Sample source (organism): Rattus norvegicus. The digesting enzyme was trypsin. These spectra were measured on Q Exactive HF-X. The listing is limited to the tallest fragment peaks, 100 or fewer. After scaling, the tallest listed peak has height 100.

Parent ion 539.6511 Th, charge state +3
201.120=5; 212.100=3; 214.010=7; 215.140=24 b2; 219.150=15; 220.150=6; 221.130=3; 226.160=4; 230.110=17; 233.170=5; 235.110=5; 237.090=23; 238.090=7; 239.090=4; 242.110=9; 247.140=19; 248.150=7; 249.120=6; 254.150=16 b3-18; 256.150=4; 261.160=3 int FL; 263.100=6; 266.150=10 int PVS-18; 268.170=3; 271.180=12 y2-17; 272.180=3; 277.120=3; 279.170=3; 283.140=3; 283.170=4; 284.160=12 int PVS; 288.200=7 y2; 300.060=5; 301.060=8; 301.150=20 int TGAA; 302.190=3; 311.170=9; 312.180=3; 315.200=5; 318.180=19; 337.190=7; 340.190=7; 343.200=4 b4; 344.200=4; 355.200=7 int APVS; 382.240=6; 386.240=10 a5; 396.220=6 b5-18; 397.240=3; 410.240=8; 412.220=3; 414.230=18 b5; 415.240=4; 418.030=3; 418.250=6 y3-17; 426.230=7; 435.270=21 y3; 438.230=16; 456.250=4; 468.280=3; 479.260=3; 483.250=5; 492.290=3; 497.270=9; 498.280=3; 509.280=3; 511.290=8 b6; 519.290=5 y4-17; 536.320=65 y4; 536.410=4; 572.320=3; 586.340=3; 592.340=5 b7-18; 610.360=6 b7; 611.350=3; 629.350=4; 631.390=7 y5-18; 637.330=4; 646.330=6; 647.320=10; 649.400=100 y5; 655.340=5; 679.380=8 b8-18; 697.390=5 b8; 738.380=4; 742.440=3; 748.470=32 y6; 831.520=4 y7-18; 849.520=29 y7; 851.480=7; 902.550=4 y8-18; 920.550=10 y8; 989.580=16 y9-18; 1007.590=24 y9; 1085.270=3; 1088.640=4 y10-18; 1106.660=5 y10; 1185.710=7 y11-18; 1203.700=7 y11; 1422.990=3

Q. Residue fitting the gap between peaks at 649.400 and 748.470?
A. The gap equals 99.070 and corresponds to valine (V), which has a residue mass of 99.068.

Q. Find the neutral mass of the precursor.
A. Computed: 1615.931 Da. Method: (m/z − 1.00728) × 3.

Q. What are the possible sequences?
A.
#1 ITGAAPVSATVLTFLR (99%)

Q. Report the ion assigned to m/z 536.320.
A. Assignment for m/z 536.320: y4, i.e. the last 4 residues (TFLR), charge 1+.

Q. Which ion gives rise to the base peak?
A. m/z 649.400 is identified as y5, representing the last 5 residues (LTFLR), charge 1+.

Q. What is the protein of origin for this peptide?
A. Long-chain-fatty-acid--CoA ligase 1 (Acsl1, P18163), residues 433 to 448.

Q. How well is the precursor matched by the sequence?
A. That is an error of +1.1 ppm, since the calculated m/z is 539.6505.